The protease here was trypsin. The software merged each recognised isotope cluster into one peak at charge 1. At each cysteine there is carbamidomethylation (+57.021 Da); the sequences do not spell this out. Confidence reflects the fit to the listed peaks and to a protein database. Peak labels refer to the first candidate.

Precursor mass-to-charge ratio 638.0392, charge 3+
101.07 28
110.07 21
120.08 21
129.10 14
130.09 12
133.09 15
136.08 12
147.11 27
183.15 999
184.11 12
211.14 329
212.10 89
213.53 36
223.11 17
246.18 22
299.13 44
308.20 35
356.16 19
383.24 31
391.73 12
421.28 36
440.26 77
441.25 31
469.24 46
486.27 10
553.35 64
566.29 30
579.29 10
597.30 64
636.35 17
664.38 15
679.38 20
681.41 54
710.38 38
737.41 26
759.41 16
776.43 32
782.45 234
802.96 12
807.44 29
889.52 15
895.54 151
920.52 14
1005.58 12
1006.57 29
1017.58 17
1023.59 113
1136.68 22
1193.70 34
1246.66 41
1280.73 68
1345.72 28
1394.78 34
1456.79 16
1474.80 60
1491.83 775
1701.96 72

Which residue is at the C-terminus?
K, that is, lysine.

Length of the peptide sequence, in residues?
18 residues long.

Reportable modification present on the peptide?
None to report.

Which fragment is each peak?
[(101.07, "imm. Q"), (110.07, "imm. H"), (129.10, "y1-18"), (130.09, "y1-17"), (147.11, "y1"), (183.15, "a2"), (184.11, "int PN-28"), (211.14, "b2"), (212.10, "int PN"), (246.18, "y2"), (299.13, "int PNS"), (308.20, "b3"), (356.16, "int PNSG"), (383.24, "y3"), (391.73, "y7(2+)"), (421.28, "b4"), (440.26, "y4"), (469.24, "int PNSGL"), (553.35, "y5"), (566.29, "int PIPNSG"), (597.30, "int PNSGLQ"), (664.38, "y6-17"), (681.41, "y6"), (737.41, "y14-18(2+)"), (759.41, "b8-17"), (776.43, "b8"), (782.45, "y7"), (802.96, "y15(2+)"), (889.52, "b9"), (895.54, "y8"), (1005.58, "y9-18"), (1006.57, "y9-17"), (1017.58, "b10"), (1023.59, "y9"), (1136.68, "y10"), (1193.70, "y11"), (1280.73, "y12"), (1394.78, "y13"), (1474.80, "y14-17"), (1491.83, "y14"), (1701.96, "y16")]

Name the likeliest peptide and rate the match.
PIPIPNSGLQITQLGHVK
Reliability: high

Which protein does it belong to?
Chloroplast stem-loop binding protein of 41 kDa b, chloroplastic (LOC104229826, A0A1U7X1U7, Nicotiana sylvestris), residues 234 to 251; number of other genes with the same peptide: 1.

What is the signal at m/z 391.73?
Identity of m/z 391.73: y7(2+) - the last 7 residues (TQLGHVK), charge 2+.